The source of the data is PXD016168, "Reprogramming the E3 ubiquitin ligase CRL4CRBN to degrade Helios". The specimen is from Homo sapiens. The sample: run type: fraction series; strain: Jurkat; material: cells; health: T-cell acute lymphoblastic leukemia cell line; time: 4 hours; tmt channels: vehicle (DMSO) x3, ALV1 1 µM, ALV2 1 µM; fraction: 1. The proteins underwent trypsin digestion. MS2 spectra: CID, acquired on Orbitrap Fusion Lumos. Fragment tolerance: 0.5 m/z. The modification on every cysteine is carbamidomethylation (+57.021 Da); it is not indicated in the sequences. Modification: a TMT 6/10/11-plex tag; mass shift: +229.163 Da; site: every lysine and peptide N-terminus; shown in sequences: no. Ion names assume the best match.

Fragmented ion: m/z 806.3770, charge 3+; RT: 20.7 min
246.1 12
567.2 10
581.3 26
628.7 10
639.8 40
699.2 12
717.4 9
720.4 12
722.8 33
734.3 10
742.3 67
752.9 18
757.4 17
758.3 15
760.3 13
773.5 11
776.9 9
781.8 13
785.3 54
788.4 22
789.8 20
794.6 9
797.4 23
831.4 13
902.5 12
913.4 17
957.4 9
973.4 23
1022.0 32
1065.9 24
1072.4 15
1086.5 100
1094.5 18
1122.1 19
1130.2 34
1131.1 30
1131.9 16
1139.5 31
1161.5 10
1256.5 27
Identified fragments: none
Candidates: no confident match